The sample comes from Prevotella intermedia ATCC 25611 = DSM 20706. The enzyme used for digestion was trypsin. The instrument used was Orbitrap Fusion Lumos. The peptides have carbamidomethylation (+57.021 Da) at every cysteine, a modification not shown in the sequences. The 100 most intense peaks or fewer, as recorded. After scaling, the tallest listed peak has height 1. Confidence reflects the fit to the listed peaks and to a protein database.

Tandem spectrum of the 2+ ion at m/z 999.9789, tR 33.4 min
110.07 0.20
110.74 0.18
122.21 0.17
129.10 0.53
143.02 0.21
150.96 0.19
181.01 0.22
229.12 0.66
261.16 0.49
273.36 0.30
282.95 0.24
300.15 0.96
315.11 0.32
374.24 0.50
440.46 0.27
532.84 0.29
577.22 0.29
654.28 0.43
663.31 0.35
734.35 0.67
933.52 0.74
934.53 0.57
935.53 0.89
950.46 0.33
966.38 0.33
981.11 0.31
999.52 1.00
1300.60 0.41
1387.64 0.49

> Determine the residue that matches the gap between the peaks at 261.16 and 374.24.
Gap 113.08: leucine or isoleucine (L/I), residue mass 113.08.

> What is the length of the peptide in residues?
18 residues long.

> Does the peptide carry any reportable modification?
No modification to report.

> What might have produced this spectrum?
1. LDAVNVSHNSLDACELNK [99%]

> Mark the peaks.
[(261.16, "y2"), (374.24, "y3"), (663.31, "y5"), (734.35, "y6"), (1300.60, "y11"), (1387.64, "y12"), (229.12, "b2"), (300.15, "b3"), (950.46, "b9"), (129.10, "y1-H2O"), (110.07, "H immonium")]

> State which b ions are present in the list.
b2, b3 and b9.

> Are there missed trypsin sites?
It has none.

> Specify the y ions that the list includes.
y2, y3, y5, y6, y11 and y12.